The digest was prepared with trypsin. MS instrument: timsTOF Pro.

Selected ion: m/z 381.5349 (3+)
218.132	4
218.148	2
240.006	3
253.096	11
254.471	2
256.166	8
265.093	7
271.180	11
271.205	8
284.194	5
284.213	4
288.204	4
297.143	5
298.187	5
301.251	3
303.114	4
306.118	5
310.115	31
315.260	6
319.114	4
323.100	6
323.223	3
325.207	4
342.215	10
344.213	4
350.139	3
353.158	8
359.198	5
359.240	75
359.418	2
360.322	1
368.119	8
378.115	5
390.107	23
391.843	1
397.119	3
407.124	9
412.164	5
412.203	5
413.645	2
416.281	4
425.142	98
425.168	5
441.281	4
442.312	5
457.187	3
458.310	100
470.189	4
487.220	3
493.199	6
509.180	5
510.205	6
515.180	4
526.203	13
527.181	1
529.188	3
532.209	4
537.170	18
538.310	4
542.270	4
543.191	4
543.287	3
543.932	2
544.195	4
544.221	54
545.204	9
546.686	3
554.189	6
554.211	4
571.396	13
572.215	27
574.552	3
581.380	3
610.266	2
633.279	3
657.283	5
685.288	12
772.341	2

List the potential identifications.
GHDDFIVALR, 0.99

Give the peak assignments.
y2+ at 288.204 | y3+ at 359.240 | y4+ at 458.310 | y5+ at 571.396 | y9++ at 543.287 | b3+ at 310.115 | b4+ at 425.142 | b5+ at 572.215 | b6+ at 685.288 | y2-NH3+ at 271.180 | y3-NH3+ at 342.215 | y4-NH3+ at 441.281 | b4-H2O+ at 407.124 | b5-H2O+ at 554.189 | internal-IVA at 284.194 | internal-HDD at 368.119

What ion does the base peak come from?
The peak at m/z 458.310 is assigned to y4+, which represents the last 4 residues (VALR), charge 1+.

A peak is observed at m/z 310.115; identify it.
m/z 310.115: b3+, the first 3 residues (GHD), charge 1+.